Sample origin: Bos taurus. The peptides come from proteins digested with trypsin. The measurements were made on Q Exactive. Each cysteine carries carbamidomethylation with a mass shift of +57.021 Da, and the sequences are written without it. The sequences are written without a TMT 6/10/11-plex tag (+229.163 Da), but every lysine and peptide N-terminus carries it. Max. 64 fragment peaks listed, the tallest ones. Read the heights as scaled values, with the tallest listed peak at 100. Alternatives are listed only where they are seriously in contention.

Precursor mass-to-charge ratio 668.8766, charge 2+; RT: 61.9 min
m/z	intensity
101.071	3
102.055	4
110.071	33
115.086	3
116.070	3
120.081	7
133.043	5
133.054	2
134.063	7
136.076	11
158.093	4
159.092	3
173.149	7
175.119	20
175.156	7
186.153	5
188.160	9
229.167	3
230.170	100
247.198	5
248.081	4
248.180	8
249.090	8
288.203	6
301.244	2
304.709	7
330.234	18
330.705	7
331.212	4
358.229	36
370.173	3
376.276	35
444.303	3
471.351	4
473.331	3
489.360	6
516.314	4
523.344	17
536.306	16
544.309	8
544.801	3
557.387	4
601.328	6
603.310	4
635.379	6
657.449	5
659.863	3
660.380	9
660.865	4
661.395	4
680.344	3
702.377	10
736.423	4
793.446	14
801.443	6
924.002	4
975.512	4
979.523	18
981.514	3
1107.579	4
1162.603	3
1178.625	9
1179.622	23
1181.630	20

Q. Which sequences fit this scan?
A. QWGTVCK, 0.99

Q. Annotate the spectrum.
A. 376.276 y1, 536.306 y2, 635.379 y3, 736.423 y4, 793.446 y5, 979.523 y6, 358.229 b1, 544.309 b2, 601.328 b3, 702.377 b4, 801.443 b5, 330.234 a1, 516.314 a2, 101.071 Q immonium, 133.043 C(cam) immonium, 159.092 W immonium, 230.170 whole tag

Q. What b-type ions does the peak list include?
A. b1, b2, b3, b4 and b5.

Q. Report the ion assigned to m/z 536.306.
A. The peak at m/z 536.306 is the ion y2, which here means the last 2 residues (CK), charge 1+.

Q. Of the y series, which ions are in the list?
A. y1, y2, y3, y4, y5 and y6.